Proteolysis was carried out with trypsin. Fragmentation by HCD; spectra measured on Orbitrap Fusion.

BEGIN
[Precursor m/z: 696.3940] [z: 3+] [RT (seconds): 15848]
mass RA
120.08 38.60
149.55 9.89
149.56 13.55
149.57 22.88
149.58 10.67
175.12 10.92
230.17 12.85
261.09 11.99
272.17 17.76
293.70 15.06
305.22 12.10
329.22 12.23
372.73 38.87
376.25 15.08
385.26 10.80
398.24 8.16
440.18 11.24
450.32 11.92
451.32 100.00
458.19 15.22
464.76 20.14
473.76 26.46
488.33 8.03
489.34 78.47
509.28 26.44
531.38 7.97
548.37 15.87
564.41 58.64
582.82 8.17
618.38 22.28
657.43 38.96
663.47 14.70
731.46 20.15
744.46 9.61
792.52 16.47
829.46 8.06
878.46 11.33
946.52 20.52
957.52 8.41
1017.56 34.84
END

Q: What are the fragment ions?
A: immonium F 120.08 | ME internal 261.09 | tag ion 305.22 | b1 376.25 | y1 451.32 | PASSD internal 458.19 | b2 489.34 | y2 564.41 | b4 657.43 | y3 663.47 | b5 744.46 | y4 792.52 | b7 946.52 | b8 1017.56

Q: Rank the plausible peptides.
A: [TMTpro]-ALPASSDAFMEVLK[TMTpro], firm